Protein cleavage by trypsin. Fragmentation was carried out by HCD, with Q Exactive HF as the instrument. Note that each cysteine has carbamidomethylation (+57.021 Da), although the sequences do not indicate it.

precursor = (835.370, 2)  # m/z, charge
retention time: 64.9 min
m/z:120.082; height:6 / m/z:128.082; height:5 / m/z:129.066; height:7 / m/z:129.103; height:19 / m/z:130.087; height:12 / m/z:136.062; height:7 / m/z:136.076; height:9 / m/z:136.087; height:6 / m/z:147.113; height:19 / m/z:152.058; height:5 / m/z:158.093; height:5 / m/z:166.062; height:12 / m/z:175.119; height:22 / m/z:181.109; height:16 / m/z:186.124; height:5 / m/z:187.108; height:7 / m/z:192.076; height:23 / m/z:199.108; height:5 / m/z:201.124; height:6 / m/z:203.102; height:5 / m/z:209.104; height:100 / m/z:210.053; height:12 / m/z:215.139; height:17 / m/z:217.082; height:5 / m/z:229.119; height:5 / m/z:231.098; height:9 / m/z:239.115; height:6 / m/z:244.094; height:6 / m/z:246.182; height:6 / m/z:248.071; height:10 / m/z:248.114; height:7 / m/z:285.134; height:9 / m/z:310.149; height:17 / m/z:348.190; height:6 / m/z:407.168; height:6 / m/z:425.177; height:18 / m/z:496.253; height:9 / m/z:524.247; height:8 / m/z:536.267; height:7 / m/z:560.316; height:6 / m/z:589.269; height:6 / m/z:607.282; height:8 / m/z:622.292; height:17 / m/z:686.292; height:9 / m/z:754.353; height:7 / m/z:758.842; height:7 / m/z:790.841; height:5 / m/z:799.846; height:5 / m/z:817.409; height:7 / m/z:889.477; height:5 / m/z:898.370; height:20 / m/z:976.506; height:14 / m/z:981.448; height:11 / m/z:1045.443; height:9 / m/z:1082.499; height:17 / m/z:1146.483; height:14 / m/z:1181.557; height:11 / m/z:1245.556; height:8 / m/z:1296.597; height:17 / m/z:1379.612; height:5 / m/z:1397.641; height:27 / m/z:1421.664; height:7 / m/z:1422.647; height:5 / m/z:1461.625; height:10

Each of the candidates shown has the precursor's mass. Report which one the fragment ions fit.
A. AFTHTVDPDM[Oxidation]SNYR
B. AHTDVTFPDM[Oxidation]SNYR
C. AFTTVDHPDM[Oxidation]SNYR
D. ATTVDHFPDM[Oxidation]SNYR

B.

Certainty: near certain, 98%
Peak annotations: 120.08 immonium F, 136.08 immonium Y, 158.09 y1-NH3+, 175.12 y1+, 181.11 a2+, 201.12 internal VT, 209.10 b2+, 217.08 internal TD, 239.12 internal HT, 310.15 b3+, 348.19 internal VTF, 407.17 b4-H2O+, 425.18 b4+, 496.25 a5+, 524.25 b5+, 607.28 b6-H2O+, 622.29 y5-CH4SO+, 686.29 y5+, 754.35 b7-H2O+, 790.84 y13-H2O++, 799.85 y13++, 898.37 y7+, 981.45 y8-CH4SO+, 1045.44 y8+, 1146.48 y9+, 1181.56 y10-CH4SO+, 1245.56 y10+, 1461.63 y12+